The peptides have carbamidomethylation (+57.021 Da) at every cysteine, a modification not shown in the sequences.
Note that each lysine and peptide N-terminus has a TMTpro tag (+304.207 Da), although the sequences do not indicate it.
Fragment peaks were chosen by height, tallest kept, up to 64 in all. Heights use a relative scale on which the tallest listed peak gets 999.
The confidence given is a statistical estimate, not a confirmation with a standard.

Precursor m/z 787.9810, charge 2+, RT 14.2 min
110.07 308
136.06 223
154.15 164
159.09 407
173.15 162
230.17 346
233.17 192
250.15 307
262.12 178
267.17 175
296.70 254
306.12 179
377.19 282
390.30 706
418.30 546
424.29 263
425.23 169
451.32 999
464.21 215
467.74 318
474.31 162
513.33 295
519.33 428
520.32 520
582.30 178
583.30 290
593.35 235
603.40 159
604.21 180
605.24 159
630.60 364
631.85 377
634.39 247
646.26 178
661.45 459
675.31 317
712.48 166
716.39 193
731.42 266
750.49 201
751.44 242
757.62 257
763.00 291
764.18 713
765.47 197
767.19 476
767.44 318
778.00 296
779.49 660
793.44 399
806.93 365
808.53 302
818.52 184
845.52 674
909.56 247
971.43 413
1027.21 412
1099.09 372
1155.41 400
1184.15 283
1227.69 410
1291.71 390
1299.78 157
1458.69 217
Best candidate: LYWFPLK
ID confidence: medium, 80%
Competing matches: -
Measured neutral mass: 1573.947 Da
Annotated peaks: {"imm W": 159.09, "a1": 390.30, "b1": 418.30, "y1": 451.32, "y3": 661.45, "b3": 767.44, "y4": 808.53}

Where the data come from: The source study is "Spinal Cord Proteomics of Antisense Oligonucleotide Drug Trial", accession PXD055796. Sampled organism(s): Homo sapiens. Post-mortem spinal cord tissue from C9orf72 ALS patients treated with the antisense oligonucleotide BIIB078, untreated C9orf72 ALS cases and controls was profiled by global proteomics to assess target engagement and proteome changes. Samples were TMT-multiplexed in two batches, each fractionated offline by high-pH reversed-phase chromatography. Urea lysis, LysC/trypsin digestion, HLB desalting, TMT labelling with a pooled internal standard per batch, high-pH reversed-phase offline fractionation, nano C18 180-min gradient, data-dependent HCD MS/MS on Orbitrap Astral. Sample details: run type: fraction series; material: spinal cord tissue; extract: high-pH reversed-phase peptide fraction; fraction: 62. Peptides were generated by digestion with trypsin. MS2 spectra: HCD, acquired on Orbitrap Astral.